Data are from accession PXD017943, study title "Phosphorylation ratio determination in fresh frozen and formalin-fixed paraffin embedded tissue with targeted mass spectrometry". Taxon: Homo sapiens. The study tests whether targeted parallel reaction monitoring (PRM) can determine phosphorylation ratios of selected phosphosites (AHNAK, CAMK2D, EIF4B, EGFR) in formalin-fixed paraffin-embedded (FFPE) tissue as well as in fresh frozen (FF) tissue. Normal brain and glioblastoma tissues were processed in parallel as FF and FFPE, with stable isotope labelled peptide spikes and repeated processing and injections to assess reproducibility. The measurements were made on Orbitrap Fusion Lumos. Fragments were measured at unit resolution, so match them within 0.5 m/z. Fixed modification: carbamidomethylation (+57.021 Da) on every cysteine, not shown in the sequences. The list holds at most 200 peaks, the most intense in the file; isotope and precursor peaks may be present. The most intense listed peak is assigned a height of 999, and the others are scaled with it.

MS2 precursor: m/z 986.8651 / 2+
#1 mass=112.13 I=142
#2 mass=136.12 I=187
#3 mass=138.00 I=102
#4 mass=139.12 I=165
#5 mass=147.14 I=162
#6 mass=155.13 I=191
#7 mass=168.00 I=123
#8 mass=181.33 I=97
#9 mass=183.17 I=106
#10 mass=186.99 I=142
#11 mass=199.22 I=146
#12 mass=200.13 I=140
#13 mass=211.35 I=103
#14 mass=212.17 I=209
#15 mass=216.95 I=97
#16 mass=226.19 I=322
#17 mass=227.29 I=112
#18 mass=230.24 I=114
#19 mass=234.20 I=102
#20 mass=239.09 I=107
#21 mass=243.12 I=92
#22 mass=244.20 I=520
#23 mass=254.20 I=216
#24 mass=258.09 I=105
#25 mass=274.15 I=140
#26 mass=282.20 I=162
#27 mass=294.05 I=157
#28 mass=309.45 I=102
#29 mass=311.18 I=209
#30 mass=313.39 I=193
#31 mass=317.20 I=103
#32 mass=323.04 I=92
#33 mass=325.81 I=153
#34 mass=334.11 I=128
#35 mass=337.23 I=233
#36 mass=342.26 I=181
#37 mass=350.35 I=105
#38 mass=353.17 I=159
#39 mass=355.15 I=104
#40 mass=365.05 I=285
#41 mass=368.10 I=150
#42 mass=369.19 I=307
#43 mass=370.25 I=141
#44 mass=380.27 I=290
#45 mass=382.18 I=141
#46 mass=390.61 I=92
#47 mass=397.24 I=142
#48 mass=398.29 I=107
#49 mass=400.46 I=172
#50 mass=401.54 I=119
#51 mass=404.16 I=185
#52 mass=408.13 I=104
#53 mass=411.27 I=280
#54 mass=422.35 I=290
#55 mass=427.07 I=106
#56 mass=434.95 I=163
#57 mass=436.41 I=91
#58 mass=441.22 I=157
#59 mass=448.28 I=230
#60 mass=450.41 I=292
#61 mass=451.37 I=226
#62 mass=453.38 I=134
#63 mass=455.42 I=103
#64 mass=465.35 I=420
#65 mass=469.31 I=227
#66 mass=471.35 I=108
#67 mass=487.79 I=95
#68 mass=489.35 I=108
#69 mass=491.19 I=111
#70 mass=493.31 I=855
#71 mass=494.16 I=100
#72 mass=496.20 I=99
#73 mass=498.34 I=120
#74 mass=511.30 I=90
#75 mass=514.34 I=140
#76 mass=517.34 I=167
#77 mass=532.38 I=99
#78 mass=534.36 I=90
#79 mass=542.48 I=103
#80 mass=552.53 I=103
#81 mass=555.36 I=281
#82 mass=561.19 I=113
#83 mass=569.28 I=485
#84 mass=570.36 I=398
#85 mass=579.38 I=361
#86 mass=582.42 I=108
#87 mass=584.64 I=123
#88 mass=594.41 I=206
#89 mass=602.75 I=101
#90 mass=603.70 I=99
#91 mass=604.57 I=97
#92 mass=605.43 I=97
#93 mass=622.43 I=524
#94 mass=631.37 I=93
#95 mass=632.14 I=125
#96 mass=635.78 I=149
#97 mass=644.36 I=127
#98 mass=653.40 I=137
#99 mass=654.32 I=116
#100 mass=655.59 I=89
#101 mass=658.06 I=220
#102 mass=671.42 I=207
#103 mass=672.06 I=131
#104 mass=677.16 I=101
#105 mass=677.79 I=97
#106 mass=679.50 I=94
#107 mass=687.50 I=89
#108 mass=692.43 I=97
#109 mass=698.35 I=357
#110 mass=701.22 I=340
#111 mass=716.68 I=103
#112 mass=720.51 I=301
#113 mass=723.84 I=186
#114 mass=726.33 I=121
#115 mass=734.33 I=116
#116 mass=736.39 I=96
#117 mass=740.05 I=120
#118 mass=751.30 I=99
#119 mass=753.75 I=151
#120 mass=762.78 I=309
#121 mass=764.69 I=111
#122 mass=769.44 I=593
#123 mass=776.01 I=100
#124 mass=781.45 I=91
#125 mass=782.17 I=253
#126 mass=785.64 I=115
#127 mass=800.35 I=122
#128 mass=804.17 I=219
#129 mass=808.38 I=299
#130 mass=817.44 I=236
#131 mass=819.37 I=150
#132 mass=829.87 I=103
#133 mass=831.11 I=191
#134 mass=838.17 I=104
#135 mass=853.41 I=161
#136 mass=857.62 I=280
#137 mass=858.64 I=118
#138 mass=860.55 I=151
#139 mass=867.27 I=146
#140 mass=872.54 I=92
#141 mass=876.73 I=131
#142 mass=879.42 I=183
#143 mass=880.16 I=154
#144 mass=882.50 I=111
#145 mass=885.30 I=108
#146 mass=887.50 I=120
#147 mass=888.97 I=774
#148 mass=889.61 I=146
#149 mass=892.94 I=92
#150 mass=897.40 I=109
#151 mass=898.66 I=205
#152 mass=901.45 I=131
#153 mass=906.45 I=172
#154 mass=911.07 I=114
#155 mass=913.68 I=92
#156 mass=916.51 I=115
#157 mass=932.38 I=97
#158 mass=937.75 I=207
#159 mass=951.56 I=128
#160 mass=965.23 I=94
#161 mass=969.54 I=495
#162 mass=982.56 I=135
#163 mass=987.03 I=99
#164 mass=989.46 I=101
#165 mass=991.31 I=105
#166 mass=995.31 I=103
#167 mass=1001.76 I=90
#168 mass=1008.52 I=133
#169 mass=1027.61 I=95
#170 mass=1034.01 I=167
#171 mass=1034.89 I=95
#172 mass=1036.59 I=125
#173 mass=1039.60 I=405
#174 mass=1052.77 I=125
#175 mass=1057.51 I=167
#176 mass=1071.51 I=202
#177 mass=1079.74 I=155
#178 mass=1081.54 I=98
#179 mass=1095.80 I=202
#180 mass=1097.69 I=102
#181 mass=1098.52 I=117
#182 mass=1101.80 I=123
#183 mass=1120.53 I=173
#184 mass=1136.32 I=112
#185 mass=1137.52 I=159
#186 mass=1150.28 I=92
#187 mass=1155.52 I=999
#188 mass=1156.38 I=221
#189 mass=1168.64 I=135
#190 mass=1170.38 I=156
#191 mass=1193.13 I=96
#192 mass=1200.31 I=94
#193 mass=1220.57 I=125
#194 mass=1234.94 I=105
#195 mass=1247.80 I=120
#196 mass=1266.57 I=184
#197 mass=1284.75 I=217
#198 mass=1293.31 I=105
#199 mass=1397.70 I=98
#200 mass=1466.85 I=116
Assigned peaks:
147.14: y1 +K
244.20: y2 +P
411.27: y3 +S[+79.9663]
498.34: y4 +S
569.28: y5 +A
698.35: y6 +E
769.44: y7 +A
969.54: y9 +AE
1098.52: y10 +E
1155.52: y11 +G
1397.70: y13 +LE
239.09: b2 +AS[+79.9663]
226.19: y2-H2O
471.35: y5-H3PO4
671.42: y7-H3PO4
1057.51: y11-H3PO4
254.20: b3-H3PO4
311.18: b4-H3PO4
906.45: b9-H3PO4
800.35: b7-H2O or y8-H3PO4
1156.38: y11 M+1
Suggested sequence: AS[+79.9663]LGS[+79.9663]LEGEAEAEASS[+79.9663]PK
Reliability: very strong, 98%
Modified residues: phosphorylation on S2, phosphorylation on S5 and phosphorylation on S16 | Calculated mass: 1971.7153 Da | Precursor error: +0.2 ppm | Intensity explained: 18% | Cleavages seen: 12 of 17 | Source protein: Neuroblast differentiation-associated protein AHNAK (AHNAK, Q09666) | Measured neutral mass: 1971.716 Da | Stretches of unproven order: A1-S2, L3-S5, L6-E7, A10-E11